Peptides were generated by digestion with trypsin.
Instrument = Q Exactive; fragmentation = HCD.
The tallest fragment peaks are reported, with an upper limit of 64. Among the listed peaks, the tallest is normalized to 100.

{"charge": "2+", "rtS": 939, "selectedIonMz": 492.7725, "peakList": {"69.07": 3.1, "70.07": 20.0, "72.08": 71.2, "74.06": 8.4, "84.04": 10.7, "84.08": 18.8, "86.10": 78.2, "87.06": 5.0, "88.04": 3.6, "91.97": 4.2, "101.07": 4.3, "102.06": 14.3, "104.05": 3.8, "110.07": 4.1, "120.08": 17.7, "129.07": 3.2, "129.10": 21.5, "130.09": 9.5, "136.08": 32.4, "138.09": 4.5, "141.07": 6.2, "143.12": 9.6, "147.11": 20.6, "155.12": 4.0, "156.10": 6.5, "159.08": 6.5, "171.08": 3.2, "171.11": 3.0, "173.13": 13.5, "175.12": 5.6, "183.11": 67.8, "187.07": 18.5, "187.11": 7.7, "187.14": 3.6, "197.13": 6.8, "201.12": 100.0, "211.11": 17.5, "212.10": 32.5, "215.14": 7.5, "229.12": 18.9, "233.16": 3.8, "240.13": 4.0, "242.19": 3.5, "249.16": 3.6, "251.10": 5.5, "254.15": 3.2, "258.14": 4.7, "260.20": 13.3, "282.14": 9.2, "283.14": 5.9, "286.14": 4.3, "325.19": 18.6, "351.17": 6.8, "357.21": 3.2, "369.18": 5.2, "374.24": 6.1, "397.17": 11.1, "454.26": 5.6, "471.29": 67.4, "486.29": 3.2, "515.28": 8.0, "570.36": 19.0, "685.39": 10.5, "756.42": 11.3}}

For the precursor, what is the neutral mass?
With 1.00728 as the proton mass, (m/z − 1.00728) × 2 = 983.530 Da.

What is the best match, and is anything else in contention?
{"EVADVPNLK": "confident"}

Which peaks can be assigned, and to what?
147.11 y1, 260.20 y2, 374.24 y3, 471.29 y4, 570.36 y5, 685.39 y6, 756.42 y7, 229.12 b2, 129.10 y1-H2O, 130.09 y1-NH3, 242.19 y2-H2O, 357.21 y3-NH3, 454.26 y4-NH3, 211.11 b2-H2O, 282.14 b3-H2O, 397.17 b4-H2O, 102.06 a1, 201.12 a2, 143.12 VA-CO internal, 159.08 AD-CO internal, 171.11 VA internal, 187.07 AD internal, 197.13 VP internal, 212.10 PN internal, 286.14 VAD internal, 325.19 PNL internal, 70.07 imm(P), 72.08 imm(V), 84.04 imm(E-H2O), 84.08 imm(K-NH3), 86.10 imm(L/I), 87.06 imm(N), 88.04 imm(D)

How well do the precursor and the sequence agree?
m/z (calc) = 492.7717; error = +1.7 ppm.